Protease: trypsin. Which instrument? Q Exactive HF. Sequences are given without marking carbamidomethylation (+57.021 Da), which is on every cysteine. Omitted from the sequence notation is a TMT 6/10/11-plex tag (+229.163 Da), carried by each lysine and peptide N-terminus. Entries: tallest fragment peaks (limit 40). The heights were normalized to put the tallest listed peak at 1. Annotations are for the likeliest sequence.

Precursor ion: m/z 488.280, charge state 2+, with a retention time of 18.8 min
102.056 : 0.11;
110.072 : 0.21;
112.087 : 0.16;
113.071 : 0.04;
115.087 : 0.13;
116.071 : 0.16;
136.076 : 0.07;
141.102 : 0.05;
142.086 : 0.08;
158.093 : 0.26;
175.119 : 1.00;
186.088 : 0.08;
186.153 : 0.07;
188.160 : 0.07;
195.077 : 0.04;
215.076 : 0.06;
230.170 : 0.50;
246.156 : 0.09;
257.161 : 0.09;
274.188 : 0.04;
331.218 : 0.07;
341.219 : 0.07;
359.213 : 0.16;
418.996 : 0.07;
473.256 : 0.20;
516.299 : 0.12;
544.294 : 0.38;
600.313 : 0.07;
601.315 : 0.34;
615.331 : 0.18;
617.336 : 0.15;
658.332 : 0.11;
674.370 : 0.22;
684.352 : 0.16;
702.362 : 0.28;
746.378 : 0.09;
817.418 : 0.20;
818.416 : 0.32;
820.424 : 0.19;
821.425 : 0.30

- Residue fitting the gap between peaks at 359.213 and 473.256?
  Gap: 114.043 | Match: asparagine (N) | Residue mass: 114.043

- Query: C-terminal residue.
  R, arginine.

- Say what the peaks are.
    175.119 y1 +R
  274.188 y2 +V
  617.336 y6
  359.213 b1 +E
  473.256 b2 +N
  544.294 b3 +A
  601.315 b4 +G
  702.362 b5 +T
  158.093 y1-NH3
  257.161 y2-NH3
  600.313 y6-NH3
  684.352 b5-H2O
  331.218 a1
  516.299 a3
  674.370 a5
  186.088 int. NA
  102.056 imm. E
  112.087 imm. R-NH3
  230.170 tag ion

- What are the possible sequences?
  * ENAGTVR [probable]

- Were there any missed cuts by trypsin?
  No missed cleavages.